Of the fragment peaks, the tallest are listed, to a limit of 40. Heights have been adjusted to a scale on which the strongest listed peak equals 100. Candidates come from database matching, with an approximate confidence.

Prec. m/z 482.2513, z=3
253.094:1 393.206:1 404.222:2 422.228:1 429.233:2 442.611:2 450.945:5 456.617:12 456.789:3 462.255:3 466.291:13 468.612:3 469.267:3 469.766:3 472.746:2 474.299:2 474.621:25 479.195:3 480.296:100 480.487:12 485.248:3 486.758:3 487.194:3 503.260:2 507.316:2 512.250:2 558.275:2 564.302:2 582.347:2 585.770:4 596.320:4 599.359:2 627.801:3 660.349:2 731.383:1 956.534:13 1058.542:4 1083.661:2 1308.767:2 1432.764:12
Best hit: HDSFVKATHFQK
Estimated probability: 0.90
Modifications: none; Molecular formula: C66H97N19O18; Calculated monoisotopic mass: 1443.7259 Da; Mass error: +4.3 ppm; Explained intensity: 7%; Bonds covered: 6 of 11; Protein: Protein S100 (Cadr_000024812, A0A5N4CPZ2); Organism: Camelus dromedarius; Stretches of unproven order: H1-D2, S3-F4, V5-K6, T8-H9, Q11-K12
Fragment matches: y3 (422.228) | y5 (660.349) | y6 (731.383) | b2 (253.094) | b4 (487.194) | b7 2+ (393.206) | b9 2+ (512.250) | b10 2+ (585.770) | b9-H2O 2+ (503.260)

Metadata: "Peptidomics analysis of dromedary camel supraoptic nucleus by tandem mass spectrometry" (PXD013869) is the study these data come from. Derived from Camelus dromedarius. Sample conditions: run type: fraction series; material: supraoptic nucleus; setting: summer; extract: aqueous 2,5-dihydroxybenzoic acid extract, C18 HPLC fraction. No protease digestion was performed before the peptides were measured. For these measurements the instrument was impact HD.